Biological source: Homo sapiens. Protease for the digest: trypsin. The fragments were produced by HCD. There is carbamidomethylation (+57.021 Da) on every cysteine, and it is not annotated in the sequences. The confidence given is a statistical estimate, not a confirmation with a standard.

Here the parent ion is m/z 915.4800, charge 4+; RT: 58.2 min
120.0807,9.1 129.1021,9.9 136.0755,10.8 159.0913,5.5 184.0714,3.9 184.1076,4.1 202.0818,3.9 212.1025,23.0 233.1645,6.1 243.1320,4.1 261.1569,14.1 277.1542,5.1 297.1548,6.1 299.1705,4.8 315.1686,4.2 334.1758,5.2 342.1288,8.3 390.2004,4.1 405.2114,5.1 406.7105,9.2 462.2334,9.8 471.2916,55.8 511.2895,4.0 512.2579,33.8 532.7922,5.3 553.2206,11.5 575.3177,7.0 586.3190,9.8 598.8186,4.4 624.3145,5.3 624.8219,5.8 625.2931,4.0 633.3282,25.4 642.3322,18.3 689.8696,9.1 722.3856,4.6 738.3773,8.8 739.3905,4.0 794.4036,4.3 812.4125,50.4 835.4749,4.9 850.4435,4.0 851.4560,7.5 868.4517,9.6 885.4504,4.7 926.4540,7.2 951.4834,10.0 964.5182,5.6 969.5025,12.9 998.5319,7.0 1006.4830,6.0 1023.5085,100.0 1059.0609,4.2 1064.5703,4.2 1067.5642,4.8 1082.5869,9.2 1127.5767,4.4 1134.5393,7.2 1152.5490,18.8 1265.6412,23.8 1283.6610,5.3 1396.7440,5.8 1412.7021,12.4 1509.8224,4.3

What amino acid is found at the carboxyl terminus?
K = lysine.

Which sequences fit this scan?
1. EDWKPVLTINSIIYGLQYLFLEPNPEDPLNK - very strong, 99%

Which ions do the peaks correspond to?
imm. F 120.08
y1-H2O 129.10
imm. Y 136.08
imm. W 159.09
int NS-H2O 184.07
int PN-CO 184.11
int NS 202.08
int PN 212.10
int LE 243.13
y2 261.16
int IY 277.15
int GLQ 299.17
int IYG 334.18
int PED 342.13
int FLE 390.20
int LQY 405.21
y7(2+) 406.71
int YGLQ 462.23
y4 471.29
y9(2+) 512.26
b9-H2O(2+) 532.79
int PNPED 553.22
y5 586.32
b10(2+) 598.82
y11-H2O(2+) 624.31
y11-H2O(2+) iso1 624.82
b11(2+) 642.33
b12-H2O(2+) 689.87
y7-H2O 794.40
y7 812.41
b7-H2O 850.44
b7 868.45
y8 926.45
b8-H2O 951.48
b8 969.50
y9-NH3 1006.48
y9 1023.51
b9-H2O 1064.57
b18(2+) 1067.56
b9 1082.59
y10-H2O 1134.54
y10 1152.55
y11 1265.64
b11 1283.66
b12 1396.74
y12 1412.70
b13 1509.82